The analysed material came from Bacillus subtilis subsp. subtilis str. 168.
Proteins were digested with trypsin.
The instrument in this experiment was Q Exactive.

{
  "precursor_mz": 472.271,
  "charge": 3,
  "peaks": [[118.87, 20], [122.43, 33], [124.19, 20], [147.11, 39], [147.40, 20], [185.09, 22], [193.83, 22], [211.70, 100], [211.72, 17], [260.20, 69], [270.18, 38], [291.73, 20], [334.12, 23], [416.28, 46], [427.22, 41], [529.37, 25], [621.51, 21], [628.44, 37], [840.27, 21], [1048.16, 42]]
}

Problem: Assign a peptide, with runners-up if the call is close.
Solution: PSLEMSAAVLGVLK
P(correct): 99%

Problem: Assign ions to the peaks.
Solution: y1 at 147.11 | b2 at 185.09 | y2 at 260.20 | a3 at 270.18 | y4 at 416.28 | b4 at 427.22 | y5 at 529.37 | y6 at 628.44

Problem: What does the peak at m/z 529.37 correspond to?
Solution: It is y5 at m/z 529.37: the last 5 residues (LGVLK), charge 1+.